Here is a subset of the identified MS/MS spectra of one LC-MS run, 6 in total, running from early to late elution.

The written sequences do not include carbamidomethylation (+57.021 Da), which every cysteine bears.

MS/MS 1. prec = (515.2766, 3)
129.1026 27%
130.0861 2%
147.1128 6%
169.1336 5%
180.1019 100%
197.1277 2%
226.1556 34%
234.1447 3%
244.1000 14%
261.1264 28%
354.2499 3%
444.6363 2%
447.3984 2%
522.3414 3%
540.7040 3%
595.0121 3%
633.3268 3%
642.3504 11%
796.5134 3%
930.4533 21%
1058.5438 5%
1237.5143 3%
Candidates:
1. IM[Oxidation]PKKPAEEGNVSK (confidence 90%)
Mods: oxidation on M2 | Explained intensity: 39% | From protein: Protein SSX3 (SSX3, Q99909) | Organism: Homo sapiens
Marked peaks: 129.1026 is y1-H2O+; 130.0861 is y1-NH3+; 147.1128 is y1+; 197.1277 is b2-CH4SO+; 234.1447 is y2+; 261.1264 is b2+; 354.2499 is internal-PKK; 522.3414 is internal-PKKPA; 642.3504 is y12++; 930.4533 is y9+; 1058.5438 is y10+

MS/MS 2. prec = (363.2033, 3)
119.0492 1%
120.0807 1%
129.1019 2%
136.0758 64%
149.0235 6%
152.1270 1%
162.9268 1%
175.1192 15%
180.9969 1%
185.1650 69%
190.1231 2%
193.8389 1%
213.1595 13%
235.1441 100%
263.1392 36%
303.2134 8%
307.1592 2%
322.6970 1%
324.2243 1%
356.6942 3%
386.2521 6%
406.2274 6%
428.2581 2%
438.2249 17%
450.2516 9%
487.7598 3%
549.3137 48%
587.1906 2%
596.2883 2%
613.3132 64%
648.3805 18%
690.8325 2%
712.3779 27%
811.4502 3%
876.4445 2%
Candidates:
1. IVYVYM[Oxidation]KR (confidence 99%)
Mods: oxidation on M6 | Explained intensity: 95% | From protein: Protein SSX3 (SSX3, Q99909) | Organism: Homo sapiens
Marked peaks: 136.0758 is Y immonium; 175.1192 is y1+; 185.1650 is a2+; 213.1595 is b2+; 235.1441 is internal-VY-CO; 263.1392 is internal-VY; 303.2134 is y2+; 307.1592 is y4++; 356.6942 is y5++; 386.2521 is y3-CH4SO+; 406.2274 is y6-CH4SO++; 438.2249 is y6++; 450.2516 is y3+; 487.7598 is y7++; 549.3137 is y4-CH4SO+; 596.2883 is y4-NH3+; 613.3132 is y4+; 648.3805 is y5-CH4SO+; 712.3779 is y5+; 811.4502 is y6-CH4SO+

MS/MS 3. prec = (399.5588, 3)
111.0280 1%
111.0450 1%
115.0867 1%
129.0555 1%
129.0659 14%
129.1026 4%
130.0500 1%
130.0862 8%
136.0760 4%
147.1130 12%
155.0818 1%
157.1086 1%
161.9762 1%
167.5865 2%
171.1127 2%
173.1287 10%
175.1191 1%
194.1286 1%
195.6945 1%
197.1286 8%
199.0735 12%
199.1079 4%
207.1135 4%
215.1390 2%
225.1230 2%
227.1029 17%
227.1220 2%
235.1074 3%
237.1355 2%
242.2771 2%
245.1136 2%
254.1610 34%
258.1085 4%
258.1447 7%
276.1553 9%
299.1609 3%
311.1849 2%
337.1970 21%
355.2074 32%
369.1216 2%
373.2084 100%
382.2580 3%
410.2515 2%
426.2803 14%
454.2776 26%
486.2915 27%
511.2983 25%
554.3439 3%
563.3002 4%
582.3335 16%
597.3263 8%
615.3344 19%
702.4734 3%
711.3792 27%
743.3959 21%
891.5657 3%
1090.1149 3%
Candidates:
1. RPTVGAQ[Deamidated]IPEK (confidence 99%)
Mods: deamidation on Q7 | Explained intensity: 83%
Marked peaks: 129.0659 is internal-GA; 129.1026 is y1-H2O+; 130.0862 is y1-NH3+; 147.1130 is y1+; 171.1127 is internal-PT-CO; 199.1079 is internal-PT; 227.1029 is internal-PE; 237.1355 is b2-NH3+; 254.1610 is b2+; 258.1085 is internal-GAQ[Deamidated]; 258.1447 is y2-H2O+; 276.1553 is y2+; 337.1970 is b3-H2O+; 355.2074 is b3+; 373.2084 is y3+; 426.2803 is a4+; 454.2776 is b4+; 486.2915 is y4+; 511.2983 is b5+; 554.3439 is a6+; 582.3335 is b6+; 597.3263 is y5-H2O+; 615.3344 is y5+; 711.3792 is b7+; 743.3959 is y7+

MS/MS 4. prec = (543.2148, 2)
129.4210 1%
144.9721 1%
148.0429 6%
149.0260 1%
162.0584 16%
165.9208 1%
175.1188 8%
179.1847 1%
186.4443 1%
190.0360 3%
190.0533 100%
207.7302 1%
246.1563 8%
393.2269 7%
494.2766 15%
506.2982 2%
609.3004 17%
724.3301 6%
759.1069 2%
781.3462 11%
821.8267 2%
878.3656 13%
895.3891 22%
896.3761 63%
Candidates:
1. [Carbamyl]-M[Oxidation]NGDDTFAR (confidence 90%)
Mods: carbamylation on the N-terminus and oxidation on M1 | Explained intensity: 35% | From protein: Protein SSX3 (SSX3, Q99909) | Organism: Homo sapiens
Marked peaks: 175.1188 is y1+; 246.1563 is y2+; 393.2269 is y3+; 494.2766 is y4+; 609.3004 is y5+; 724.3301 is y6+; 781.3462 is y7+; 878.3656 is y8-NH3+; 895.3891 is y8+

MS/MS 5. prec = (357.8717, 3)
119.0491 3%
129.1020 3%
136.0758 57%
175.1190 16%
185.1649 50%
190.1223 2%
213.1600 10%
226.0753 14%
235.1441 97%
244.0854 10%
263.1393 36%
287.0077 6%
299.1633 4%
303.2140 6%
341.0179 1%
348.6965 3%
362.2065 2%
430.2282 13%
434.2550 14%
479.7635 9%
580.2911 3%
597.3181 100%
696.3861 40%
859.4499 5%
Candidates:
1. IVYVYMKR (confidence 99%)
Mods: none | Explained intensity: 92% | From protein: Protein SSX3 (SSX3, Q99909) | Organism: Homo sapiens
Marked peaks: 136.0758 is Y immonium; 175.1190 is y1+; 185.1649 is a2+; 213.1600 is b2+; 235.1441 is internal-VY-CO; 263.1393 is internal-VY; 299.1633 is y4++; 303.2140 is y2+; 348.6965 is y5++; 362.2065 is internal-VYV; 430.2282 is y6++; 434.2550 is y3+; 479.7635 is y7++; 580.2911 is y4-NH3+; 597.3181 is y4+; 696.3861 is y5+; 859.4499 is y6+

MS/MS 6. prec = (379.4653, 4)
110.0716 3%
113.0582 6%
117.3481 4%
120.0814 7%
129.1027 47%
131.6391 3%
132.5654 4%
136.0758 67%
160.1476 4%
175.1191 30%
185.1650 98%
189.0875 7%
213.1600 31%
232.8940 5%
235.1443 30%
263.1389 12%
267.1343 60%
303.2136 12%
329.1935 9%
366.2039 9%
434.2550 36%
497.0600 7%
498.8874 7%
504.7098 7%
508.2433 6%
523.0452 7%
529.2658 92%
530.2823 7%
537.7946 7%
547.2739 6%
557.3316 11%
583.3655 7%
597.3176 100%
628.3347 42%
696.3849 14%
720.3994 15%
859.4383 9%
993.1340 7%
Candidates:
1. VSEKIVYVYMKR (confidence 99%)
Mods: none | Explained intensity: 32% | From protein: Protein SSX3 (SSX3, Q99909) | Organism: Homo sapiens
Marked peaks: 136.0758 is Y immonium; 175.1191 is y1+; 303.2136 is y2+; 434.2550 is y3+; 557.3316 is b5+; 597.3176 is y4+; 696.3849 is y5+

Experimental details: The sample was sourced from Homo sapiens. Protein cleavage by trypsin. Fragmented by HCD.